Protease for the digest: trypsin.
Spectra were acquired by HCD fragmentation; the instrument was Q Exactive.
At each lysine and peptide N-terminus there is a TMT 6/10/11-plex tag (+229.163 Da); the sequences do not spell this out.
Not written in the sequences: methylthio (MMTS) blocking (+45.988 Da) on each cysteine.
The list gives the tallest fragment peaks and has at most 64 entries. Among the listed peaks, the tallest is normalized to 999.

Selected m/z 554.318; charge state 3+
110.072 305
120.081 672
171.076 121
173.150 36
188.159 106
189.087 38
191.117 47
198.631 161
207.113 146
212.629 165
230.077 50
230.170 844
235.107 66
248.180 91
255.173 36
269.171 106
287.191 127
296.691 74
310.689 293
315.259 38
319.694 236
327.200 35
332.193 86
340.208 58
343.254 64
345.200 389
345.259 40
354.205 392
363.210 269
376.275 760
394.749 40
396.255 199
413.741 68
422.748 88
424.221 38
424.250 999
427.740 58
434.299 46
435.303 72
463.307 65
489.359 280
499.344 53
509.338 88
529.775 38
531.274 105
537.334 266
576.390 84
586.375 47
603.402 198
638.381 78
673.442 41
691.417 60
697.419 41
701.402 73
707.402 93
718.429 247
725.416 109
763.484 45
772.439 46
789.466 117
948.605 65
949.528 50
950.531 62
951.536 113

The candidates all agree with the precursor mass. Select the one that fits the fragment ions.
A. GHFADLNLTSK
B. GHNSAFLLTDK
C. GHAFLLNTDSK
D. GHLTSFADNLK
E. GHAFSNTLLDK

D - GHLTSFADNLK. Looking at matched b and y ions, we get 5 for A, 4 for B, 5 for C, 15 for D and 4 for E.

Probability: 99%
Interpreted peaks: immonium H 110.072; immonium F 120.081; internal TS-H2O 171.076; internal TS 189.087; internal SF-CO 207.113; b2++ 212.629; internal DN 230.077; tag ion 230.170; internal SF 235.107; b3++ 269.171; b1 287.191; b4-H2O++ 310.689; b4++ 319.694; b5-H2O++ 354.205; b5++ 363.210; y1 376.275; a2 396.255; b2 424.250; b6-H2O++ 427.740; y2 489.359; a3 509.338; b8++ 529.775; b3 537.334; y3-NH3 586.375; y3 603.402; b4 638.381; a5 697.419; y4-NH3 701.402; b5-H2O 707.402; y4 718.429; b5 725.416; y5-NH3 772.439; y5 789.466